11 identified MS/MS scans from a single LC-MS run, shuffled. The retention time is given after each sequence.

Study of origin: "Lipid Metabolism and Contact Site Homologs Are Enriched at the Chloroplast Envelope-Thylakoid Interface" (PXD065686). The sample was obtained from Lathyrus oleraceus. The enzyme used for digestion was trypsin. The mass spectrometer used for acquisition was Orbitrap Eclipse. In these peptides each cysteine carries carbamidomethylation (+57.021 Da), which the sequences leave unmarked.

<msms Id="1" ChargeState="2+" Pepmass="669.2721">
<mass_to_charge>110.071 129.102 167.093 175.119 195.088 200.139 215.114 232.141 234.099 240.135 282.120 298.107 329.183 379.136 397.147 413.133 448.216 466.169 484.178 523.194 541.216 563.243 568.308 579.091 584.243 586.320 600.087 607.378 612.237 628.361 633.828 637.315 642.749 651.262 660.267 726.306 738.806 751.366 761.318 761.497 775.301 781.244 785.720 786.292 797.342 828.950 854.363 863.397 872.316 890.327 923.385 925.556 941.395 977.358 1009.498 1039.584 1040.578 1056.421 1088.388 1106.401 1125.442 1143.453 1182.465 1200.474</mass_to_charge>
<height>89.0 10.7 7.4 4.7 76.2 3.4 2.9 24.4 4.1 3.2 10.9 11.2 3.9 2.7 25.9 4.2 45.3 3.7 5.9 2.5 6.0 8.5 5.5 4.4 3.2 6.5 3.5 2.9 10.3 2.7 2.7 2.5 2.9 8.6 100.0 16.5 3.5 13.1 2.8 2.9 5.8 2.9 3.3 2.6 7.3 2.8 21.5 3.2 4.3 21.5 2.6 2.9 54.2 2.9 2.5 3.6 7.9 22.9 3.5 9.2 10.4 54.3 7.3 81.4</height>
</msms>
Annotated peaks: 175.12 y1; 232.14 y2; 448.22 y4; 563.24 y5; 726.31 y6; 797.34 y7; 854.36 y8; 941.40 y9; 1056.42 y10; 1143.45 y11; 1200.47 y12; 195.09 b2; 282.12 b3; 397.15 b4; 484.18 b5; 612.24 b7; 775.30 b8; 890.33 b9; 977.36 b10; 1106.40 b11; 215.11 y2-NH3; 923.39 y9-H2O; 1125.44 y11-H2O; 1182.47 y12-H2O; 379.14 b4-H2O; 466.17 b5-H2O; 523.19 b6-H2O; 872.32 b9-H2O; 1088.39 b11-H2O; 167.09 a2; 584.24 a7; 660.27 prec-H2O(2+); 110.07 imm. H
Peptide call: HGSDSGAYDSEGR (99%)
tR = 11.0 min

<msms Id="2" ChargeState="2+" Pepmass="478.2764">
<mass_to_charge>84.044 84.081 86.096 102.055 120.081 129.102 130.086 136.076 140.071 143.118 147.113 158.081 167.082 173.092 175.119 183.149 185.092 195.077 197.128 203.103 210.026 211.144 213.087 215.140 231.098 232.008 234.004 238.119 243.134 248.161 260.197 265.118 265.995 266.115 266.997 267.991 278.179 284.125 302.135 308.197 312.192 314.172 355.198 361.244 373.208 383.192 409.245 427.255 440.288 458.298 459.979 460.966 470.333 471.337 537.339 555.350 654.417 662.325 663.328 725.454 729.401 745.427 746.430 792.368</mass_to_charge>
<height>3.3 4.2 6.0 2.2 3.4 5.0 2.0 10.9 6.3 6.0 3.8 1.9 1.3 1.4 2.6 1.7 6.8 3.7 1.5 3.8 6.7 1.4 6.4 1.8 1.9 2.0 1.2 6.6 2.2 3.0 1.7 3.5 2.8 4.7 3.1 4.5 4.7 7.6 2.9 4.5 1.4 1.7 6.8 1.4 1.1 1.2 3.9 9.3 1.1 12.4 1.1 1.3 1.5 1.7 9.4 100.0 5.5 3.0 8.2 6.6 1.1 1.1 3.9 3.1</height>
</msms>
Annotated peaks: 147.11 y1; 248.16 y2; 361.24 y3; 458.30 y4; 555.35 y5; 278.18 y5(2+); 654.42 y6; 725.45 y7; 231.10 b2; 302.14 b3; 129.10 y1-H2O; 130.09 y1-NH3; 440.29 y4-H2O; 537.34 y5-H2O; 213.09 b2-H2O; 284.13 b3-H2O; 383.19 b4-H2O; 102.06 a1; 203.10 a2; 173.09 int(TA); 183.15 int(PL-CO); 197.13 int(VP); 211.14 int(PL); 215.14 int(LT); 308.20 int(PPL); 312.19 int(PLT); 409.25 int(PPLT); 84.04 imm. E-H2O; 84.08 imm. K-NH3; 86.10 imm. L/I
Peptide call: ETAVPPLTK (99%)
tR = 30.6 min

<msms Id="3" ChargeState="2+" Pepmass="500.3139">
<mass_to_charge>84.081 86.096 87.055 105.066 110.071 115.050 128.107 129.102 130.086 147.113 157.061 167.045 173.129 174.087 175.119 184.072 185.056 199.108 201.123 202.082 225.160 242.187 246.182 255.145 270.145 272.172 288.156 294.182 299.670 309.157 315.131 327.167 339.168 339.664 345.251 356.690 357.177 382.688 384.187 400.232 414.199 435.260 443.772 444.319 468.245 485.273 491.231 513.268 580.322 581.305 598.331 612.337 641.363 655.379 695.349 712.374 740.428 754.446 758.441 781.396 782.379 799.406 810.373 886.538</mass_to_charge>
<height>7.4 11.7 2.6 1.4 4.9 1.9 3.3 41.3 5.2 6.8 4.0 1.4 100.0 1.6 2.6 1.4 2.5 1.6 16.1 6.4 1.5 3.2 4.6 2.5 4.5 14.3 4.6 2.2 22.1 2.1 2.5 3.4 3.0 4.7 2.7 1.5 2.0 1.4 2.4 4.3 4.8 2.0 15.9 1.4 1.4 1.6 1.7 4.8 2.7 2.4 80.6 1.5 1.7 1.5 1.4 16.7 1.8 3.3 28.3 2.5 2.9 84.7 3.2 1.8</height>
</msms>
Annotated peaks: 147.11 y1; 246.18 y2; 345.25 y3; 444.32 y4; 758.44 y7; 886.54 y8; 443.77 y8(2+); 242.19 b2; 655.38 b6; 754.45 b7; 129.10 y1-H2O; 130.09 y1-NH3; 740.43 y7-H2O; 435.26 y8-NH3(2+); 225.16 b2-NH3; 270.15 b5-NH3(2+); 84.08 imm. K-NH3; 86.10 imm. L/I
Peptide call: LKGQEVVVK (99%)
tR = 15.4 min

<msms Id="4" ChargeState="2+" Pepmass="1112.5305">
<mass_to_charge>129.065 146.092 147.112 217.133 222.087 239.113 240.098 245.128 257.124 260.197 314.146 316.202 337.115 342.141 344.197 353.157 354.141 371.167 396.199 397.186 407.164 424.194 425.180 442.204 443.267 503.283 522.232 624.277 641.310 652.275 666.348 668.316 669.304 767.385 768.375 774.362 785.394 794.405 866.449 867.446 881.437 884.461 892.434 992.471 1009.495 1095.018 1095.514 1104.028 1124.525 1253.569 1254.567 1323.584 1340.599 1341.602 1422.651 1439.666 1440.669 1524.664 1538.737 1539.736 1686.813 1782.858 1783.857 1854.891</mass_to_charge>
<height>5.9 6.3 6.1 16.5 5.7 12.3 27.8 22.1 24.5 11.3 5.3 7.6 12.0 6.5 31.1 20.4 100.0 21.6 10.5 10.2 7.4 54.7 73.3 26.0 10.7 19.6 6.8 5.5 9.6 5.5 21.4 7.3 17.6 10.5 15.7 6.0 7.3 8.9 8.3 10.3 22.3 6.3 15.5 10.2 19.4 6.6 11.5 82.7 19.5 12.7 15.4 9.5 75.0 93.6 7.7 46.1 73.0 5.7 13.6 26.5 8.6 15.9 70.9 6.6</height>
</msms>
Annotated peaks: 147.11 y1; 260.20 y2; 503.28 y4; 666.35 y5; 794.41 y6; 881.44 y7; 1009.50 y8; 1124.53 y9; 1253.57 y10; 1340.60 y11; 1439.67 y12; 1538.74 y13; 1782.86 y15; 257.12 b2; 371.17 b3; 442.20 b4; 785.39 b7; 884.46 b8; 992.47 y8-NH3; 1422.65 y12-NH3; 239.11 b2-H2O; 240.10 b2-NH3; 353.16 b3-H2O; 354.14 b3-NH3; 424.19 b4-H2O; 425.18 b4-NH3; 522.23 b5-NH3; 668.32 b6-H2O; 669.30 b6-NH3; 767.39 b7-H2O; 768.38 b7-NH3; 866.45 b8-H2O; 1104.03 prec-NH3(2+); 217.13 int(PF-CO); 245.13 int(PF); 314.15 int(QNA); 344.20 int(PFV); 443.27 int(PFVV); 1254.57 y10 13C; 1341.60 y11 13C; 1440.67 y12 13C
Peptide call: QQNAPFVVSEDQSQYNELK (99%)
tR = 67.7 min

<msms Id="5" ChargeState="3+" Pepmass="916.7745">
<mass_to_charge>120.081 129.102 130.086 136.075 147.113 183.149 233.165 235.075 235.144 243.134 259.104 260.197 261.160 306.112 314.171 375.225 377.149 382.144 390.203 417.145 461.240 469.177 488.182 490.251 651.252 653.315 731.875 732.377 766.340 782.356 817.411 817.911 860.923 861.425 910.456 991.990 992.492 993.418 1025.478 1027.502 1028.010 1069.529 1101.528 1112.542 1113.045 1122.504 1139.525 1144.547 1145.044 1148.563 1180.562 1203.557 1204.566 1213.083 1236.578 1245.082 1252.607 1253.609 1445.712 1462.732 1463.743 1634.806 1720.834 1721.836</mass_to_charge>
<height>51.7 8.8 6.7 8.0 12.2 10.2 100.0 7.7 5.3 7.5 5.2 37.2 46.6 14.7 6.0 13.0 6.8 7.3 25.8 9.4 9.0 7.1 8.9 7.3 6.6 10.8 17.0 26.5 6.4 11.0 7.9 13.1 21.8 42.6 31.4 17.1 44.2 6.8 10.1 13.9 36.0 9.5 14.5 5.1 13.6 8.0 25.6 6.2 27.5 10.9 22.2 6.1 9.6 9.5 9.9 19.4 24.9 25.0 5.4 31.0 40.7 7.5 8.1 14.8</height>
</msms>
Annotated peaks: 147.11 y1; 260.20 y2; 375.23 y3; 490.25 y4; 653.32 y5; 782.36 y6; 910.46 y7; 1025.48 y8; 1139.53 y9; 1252.61 y10; 1462.73 y12; 731.88 y12(2+); 817.41 y14(2+); 1720.83 y15; 860.92 y15(2+); 991.99 y17(2+); 1027.50 y18(2+); 1144.55 y20(2+); 261.16 b2; 390.20 b3; 461.24 b4; 766.34 b7; 129.10 y1-H2O; 130.09 y1-NH3; 1122.50 y9-NH3; 1445.71 y12-NH3; 1112.54 y20-CH4SO(2+); 233.17 a2; 235.08 int(SM[Oxidation]); 243.13 int(LE); 259.10 int(SGN); 306.11 int(ASM[Oxidation]); 314.17 int(LEA); 377.15 int(ASM[Oxidation]A); 382.14 int(M[Oxidation]AY); 469.18 int(SM[Oxidation]AY); 120.08 imm. F; 136.08 imm. Y; 732.38 y12(2+) 13C; 817.91 y14(2+) 13C; 861.43 y15(2+) 13C; 1253.61 y10 13C; 1463.74 y12 13C; 1721.84 y15 13C
Peptide call: FLEASM[Oxidation]AYVSGNPILNDKEYDDLK (99%)
tR = 83.2 min

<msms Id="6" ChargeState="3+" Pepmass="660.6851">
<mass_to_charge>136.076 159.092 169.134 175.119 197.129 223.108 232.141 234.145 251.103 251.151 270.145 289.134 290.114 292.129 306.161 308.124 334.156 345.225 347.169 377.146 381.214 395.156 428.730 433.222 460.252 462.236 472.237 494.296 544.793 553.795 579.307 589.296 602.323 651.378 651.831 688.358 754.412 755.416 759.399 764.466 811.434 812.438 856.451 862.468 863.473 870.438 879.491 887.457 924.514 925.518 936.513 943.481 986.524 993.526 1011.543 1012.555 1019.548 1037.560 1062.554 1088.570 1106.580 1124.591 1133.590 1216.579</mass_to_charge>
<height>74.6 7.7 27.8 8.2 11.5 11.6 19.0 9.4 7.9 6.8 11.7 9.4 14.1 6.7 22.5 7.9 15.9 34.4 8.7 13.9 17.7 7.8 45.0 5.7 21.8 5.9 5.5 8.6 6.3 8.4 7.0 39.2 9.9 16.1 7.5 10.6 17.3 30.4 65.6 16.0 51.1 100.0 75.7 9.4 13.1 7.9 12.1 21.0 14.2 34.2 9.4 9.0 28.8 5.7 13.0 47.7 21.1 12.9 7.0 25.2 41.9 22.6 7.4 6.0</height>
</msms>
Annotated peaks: 175.12 y1; 232.14 y2; 345.23 y3; 460.25 y4; 589.30 y5; 759.40 y7; 856.45 y8; 428.73 y8(2+); 943.48 y9; 1216.58 y12; 651.38 b6; 764.47 b7; 879.49 b8; 936.51 b9; 1037.56 b10; 1124.59 b11; 270.15 b3-H2O; 1019.55 b10-H2O; 1106.58 b11-H2O; 553.80 b11-H2O(2+); 602.32 b12-H2O(2+); 169.13 int(PV-CO); 197.13 int(PV); 251.15 int(LH)
Peptide call: SSLLLHIDGTSPVAEDIGR (98%)
tR = 79.5 min

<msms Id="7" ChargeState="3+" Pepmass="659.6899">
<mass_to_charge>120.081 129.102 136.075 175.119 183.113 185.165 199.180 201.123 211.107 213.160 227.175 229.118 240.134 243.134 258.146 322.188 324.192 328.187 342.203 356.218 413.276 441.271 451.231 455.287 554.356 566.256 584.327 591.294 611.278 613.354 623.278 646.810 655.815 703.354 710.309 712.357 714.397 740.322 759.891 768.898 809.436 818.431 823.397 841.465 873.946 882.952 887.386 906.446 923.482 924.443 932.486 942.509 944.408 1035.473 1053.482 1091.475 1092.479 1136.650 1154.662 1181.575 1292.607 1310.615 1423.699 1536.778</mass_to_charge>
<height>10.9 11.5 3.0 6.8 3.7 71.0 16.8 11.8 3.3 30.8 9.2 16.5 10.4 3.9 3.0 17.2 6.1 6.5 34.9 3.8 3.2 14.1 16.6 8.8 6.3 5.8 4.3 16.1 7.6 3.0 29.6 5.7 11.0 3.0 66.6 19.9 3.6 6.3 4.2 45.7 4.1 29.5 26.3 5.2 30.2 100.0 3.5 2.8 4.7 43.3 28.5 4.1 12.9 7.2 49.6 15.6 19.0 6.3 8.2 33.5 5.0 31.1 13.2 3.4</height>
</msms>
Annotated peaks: 175.12 y1; 322.19 y2; 451.23 y3; 566.26 y4; 623.28 y5; 710.31 y6; 823.40 y7; 924.44 y8; 1053.48 y9; 1181.58 y10; 591.29 y10(2+); 1310.62 y11; 655.82 y11(2+); 1423.70 y12; 712.36 y12(2+); 1536.78 y13; 768.90 y13(2+); 818.43 y14(2+); 882.95 y15(2+); 932.49 y16(2+); 213.16 b2; 342.20 b3; 441.27 b4; 554.36 b5; 1154.66 b10; 1035.47 y9-H2O; 1292.61 y11-H2O; 646.81 y11-H2O(2+); 703.35 y12-H2O(2+); 759.89 y13-H2O(2+); 809.44 y14-H2O(2+); 873.95 y15-H2O(2+); 923.48 y16-H2O(2+); 324.19 b3-H2O; 1136.65 b10-H2O; 185.17 a2; 413.28 a4; 183.11 int(LS-H2O); 201.12 int(LS); 211.11 int(VE-H2O); 229.12 int(VE); 240.13 int(EK-H2O); 243.13 int(LE); 258.15 int(EK); 328.19 int(VEV); 356.22 int(LLE); 455.29 int(EVLL); 120.08 imm. F
Peptide call: IVEVLLEKETLSGDEFR (99%)
Probably mixed in: LLFGFEGESYR, charge 2, m/z 659.33; its peaks: 227.18 b2; 611.28 y5; 740.32 y6; 887.39 y7; 944.41 y8; 1091.48 y9
tR = 81.2 min

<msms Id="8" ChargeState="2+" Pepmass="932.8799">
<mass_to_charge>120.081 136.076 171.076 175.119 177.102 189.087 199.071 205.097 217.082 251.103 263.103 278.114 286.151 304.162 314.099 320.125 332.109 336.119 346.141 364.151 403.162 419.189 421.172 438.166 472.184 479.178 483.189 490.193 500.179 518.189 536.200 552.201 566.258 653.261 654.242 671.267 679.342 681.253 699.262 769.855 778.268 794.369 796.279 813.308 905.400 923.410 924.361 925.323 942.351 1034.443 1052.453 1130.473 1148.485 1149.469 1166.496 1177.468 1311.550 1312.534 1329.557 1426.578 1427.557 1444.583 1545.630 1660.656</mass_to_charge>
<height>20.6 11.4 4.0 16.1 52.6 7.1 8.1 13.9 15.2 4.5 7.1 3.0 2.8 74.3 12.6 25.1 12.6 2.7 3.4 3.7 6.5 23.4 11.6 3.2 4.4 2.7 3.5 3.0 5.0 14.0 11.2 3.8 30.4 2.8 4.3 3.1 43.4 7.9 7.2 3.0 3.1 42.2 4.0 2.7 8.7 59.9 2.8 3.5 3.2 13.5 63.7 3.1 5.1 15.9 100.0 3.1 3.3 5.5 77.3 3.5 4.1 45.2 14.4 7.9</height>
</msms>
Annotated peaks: 175.12 y1; 304.16 y2; 419.19 y3; 566.26 y4; 679.34 y5; 794.37 y6; 923.41 y7; 1052.45 y8; 1166.50 y9; 1329.56 y10; 1444.58 y11; 1545.63 y12; 1660.66 y13; 205.10 b2; 320.13 b3; 421.17 b4; 536.20 b5; 699.26 b6; 813.31 b7; 942.35 b8; 286.15 y2-H2O; 905.40 y7-H2O; 1034.44 y8-H2O; 1148.49 y9-H2O; 1149.47 y9-NH3; 1311.55 y10-H2O; 1312.53 y10-NH3; 1426.58 y11-H2O; 1427.56 y11-NH3; 403.16 b4-H2O; 518.19 b5-H2O; 681.25 b6-H2O; 796.28 b7-NH3; 925.32 b8-NH3; 177.10 a2; 671.27 a6; 924.36 prec-NH3(2+); 189.09 int(DT-CO); 199.07 int(DT-H2O); 217.08 int(DT); 263.10 int(FD); 278.11 int(YN); 314.10 int(DTD-H2O); 332.11 int(DTD); 346.14 int(FDT-H2O); 364.15 int(FDT); 479.18 int(FDTD); 120.08 imm. F; 136.08 imm. Y
Peptide call: GFDTDYNEEDLFDER (99%)
tR = 79.2 min

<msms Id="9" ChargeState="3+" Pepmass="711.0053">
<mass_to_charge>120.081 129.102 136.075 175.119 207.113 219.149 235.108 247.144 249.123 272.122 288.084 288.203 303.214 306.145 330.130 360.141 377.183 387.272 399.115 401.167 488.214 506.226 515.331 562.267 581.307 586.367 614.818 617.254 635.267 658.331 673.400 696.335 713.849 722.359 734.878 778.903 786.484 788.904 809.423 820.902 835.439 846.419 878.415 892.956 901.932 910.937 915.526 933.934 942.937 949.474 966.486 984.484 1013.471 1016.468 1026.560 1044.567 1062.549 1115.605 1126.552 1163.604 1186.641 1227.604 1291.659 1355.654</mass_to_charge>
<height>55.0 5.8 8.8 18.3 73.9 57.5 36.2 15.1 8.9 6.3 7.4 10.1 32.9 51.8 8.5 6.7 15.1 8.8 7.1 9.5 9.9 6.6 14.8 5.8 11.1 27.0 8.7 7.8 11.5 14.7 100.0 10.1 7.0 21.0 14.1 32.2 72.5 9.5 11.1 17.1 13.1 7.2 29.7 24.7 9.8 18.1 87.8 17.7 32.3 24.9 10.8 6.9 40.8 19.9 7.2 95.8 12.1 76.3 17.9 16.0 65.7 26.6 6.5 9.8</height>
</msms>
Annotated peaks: 175.12 y1; 303.21 y2; 581.31 y4; 696.34 y5; 809.42 y6; 1013.47 y8; 1126.55 y9; 1227.60 y10; 1355.65 y11; 734.88 y12(2+); 820.90 y14(2+); 878.42 y15(2+); 942.94 y16(2+); 1016.47 y17(2+); 247.14 b2; 949.47 y8-CH4SO; 1163.60 y10-CH4SO; 1291.66 y11-CH4SO; 788.90 y14-CH4SO(2+); 846.42 y15-CH4SO(2+); 910.94 y16-CH4SO(2+); 933.93 y16-H2O(2+); 219.15 a2; 288.08 int(DGD); 401.17 int(DGDL); 120.08 imm. F; 136.08 imm. Y
Peptide call: VFEDGDLQTLGM[Oxidation]LDYDKR (99%)
Probably mixed in: SFAAEEISAQVLR, charge 2, m/z 710.88; its peaks: 235.11 b2; 288.20 y2; 306.15 b3; 377.18 b4; 387.27 y3; 506.23 b5; 515.33 y4; 586.37 y5; 635.27 b6; 673.40 y6; 786.48 y7; 915.53 y8; 1044.57 y9; 1115.61 y10; 1186.64 y11
tR = 76.8 min

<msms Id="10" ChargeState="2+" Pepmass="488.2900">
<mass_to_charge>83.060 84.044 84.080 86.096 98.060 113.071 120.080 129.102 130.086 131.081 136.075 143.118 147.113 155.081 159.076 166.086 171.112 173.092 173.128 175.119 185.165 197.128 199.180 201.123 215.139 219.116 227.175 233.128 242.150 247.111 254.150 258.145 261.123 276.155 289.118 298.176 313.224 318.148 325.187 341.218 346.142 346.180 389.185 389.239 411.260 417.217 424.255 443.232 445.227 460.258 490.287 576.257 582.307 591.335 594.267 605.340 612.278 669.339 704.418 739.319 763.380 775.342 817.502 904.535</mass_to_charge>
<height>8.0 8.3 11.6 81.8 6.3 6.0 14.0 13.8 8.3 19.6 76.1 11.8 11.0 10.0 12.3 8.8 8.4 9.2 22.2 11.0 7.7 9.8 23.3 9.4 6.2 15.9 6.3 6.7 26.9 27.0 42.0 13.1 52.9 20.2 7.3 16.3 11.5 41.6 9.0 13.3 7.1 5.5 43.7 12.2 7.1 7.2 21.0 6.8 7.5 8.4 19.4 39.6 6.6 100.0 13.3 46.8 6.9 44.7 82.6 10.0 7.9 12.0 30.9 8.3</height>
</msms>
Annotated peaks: 147.11 y1; 276.16 y2; 389.24 y3; 490.29 y4; 591.34 y5; 704.42 y6; 817.50 y7; 904.54 y8; 159.08 b2; 129.10 y1-H2O; 130.09 y1-NH3; 258.15 y2-H2O; 254.15 b3-H2O; 131.08 a2; 445.23 int(TTIE); 84.04 imm. E-H2O; 84.08 imm. K-NH3; 86.10 imm. L/I
Peptide call: ASLITTIEK (99%)
tR = 48.5 min

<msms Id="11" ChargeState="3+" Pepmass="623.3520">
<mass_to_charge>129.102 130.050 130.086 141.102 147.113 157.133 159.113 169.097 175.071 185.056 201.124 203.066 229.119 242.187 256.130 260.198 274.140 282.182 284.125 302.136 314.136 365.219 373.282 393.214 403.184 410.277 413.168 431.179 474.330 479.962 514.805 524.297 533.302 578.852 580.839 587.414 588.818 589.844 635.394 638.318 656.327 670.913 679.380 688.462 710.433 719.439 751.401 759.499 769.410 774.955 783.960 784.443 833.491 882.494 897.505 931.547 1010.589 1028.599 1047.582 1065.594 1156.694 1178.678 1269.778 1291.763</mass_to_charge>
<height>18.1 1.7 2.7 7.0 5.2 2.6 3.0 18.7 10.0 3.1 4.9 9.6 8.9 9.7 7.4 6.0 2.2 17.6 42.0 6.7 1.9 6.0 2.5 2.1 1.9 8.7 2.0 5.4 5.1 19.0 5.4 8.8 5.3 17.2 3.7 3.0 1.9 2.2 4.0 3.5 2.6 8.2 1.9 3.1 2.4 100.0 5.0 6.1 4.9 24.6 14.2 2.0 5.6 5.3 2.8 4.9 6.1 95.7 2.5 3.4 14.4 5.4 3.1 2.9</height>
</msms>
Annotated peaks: 147.11 y1; 260.20 y2; 373.28 y3; 474.33 y4; 587.41 y5; 688.46 y6; 759.50 y7; 931.55 y9; 1028.60 y10; 514.81 y10(2+); 1156.69 y11; 578.85 y11(2+); 1269.78 y12; 635.39 y12(2+); 670.91 y13(2+); 719.44 y14(2+); 783.96 y15(2+); 833.49 y16(2+); 203.07 b2; 302.14 b3; 431.18 b4; 129.10 y1-H2O; 130.09 y1-NH3; 242.19 y2-H2O; 1010.59 y10-H2O; 710.43 y14-H2O(2+); 774.96 y15-H2O(2+); 185.06 b2-H2O; 284.13 b3-H2O; 413.17 b4-H2O; 175.07 a2; 274.14 a3; 403.18 a4; 141.10 int(PA-CO); 169.10 int(PA); 201.12 int(VE-CO); 229.12 int(VE); 282.18 int(PAI); 410.28 int(PAIK)
Peptide call: DSVEPAIKPGDATLTLIK (99%)
tR = 76.3 min